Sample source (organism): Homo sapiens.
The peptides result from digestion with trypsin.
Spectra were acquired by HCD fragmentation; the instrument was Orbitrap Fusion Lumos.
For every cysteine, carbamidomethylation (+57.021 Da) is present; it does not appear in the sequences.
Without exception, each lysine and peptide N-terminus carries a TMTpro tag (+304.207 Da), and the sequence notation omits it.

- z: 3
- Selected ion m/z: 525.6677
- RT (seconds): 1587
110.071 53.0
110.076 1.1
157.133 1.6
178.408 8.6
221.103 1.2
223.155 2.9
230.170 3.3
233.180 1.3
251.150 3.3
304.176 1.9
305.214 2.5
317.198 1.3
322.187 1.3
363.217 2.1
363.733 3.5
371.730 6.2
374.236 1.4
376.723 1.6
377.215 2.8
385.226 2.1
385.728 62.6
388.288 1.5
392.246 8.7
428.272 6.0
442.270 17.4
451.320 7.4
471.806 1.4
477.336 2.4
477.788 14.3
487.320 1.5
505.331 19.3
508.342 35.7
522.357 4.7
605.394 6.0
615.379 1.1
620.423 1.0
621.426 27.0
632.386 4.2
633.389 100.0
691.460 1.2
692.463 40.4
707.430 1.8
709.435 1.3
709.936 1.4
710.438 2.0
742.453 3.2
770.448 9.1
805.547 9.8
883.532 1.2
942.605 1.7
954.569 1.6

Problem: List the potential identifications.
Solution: SIQHLALGK
Conf.: 99%

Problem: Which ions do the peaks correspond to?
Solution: y1 (451.320), y2 (508.342), y3 (621.426), y4 (692.463), y5 (805.547), y6 (942.605), y6 2+ (471.806), b1 (392.246), b2 (505.331), b3 (633.389), b4 (770.448), b4 2+ (385.728), b5 (883.532), b5 2+ (442.270), b6 (954.569), b6 2+ (477.788), b2-H2O (487.320), b3-H2O (615.379), b4-H2O 2+ (376.723), b4-NH3 2+ (377.215), a2 (477.336), a3 (605.394), a4 (742.453), int(HL-CO) (223.155), int(HL) (251.150), int(HLA) (322.187), H immonium (110.071), tag ion (305.214)

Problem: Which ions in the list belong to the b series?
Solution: b1, b2, b3, b4, b5 and b6.

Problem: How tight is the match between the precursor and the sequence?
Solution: The m/z should be 525.6673 in theory, so the error is +0.7 ppm.